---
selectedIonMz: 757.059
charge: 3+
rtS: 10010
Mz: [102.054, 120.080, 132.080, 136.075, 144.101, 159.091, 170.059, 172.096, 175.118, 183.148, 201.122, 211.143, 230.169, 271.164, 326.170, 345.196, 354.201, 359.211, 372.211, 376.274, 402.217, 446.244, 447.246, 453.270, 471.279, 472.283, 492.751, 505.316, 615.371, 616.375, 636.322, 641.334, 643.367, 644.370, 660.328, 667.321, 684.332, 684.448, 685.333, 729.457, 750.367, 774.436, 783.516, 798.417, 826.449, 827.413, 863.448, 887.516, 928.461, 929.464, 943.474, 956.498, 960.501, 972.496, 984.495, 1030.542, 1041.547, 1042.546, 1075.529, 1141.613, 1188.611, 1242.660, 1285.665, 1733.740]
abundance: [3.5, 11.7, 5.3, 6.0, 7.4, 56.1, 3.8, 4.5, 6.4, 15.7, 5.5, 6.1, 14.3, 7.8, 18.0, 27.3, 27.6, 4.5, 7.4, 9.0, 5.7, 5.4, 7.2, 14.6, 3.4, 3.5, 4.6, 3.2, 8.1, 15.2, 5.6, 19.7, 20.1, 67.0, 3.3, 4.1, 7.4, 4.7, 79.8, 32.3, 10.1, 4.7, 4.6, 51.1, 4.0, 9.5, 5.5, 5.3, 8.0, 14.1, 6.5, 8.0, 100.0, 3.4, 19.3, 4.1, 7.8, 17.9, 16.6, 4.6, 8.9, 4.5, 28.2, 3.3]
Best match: (+229.16)-N(+0.98)GPADIWPLDPLNGAWFR (99%)
Modified residues: a TMT 6/10/11-plex tag on the N-terminus and deamidation on N1
Molecular formula: C104[13C]4H154N25[15N]O28
Matched intensity: 56%
Bond coverage: 12 of 17
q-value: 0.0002
From protein: N-acylethanolamine-hydrolyzing acid amidase (NAAA, A0ABI7X3X2)
Precursor neutral mass: 2268.155 Da
Marked peaks: 960.50 y8, 685.33 b5, 159.09 immonium W, 798.42 b6, 1285.67 y11, 345.20 b1, 984.50 b7, 326.17 int PLD, 1075.53 y9, 183.15 int PL-CO, 230.17 cleaved tag, 120.08 immonium F, 750.37 y6, 1188.61 y10, 956.50 a7, 943.47 y8-NH3, 175.12 y1, 211.14 int PL, 402.22 b2, 636.32 y5, 863.45 y7, 667.32 b5-H2O, 471.28 a3

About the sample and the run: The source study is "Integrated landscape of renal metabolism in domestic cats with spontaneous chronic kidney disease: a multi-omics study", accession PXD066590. The sample comes from Felis catus. Sample conditions: material: kidney cortex. The digest was prepared with trypsin. Instrument of acquisition: Orbitrap Fusion Lumos.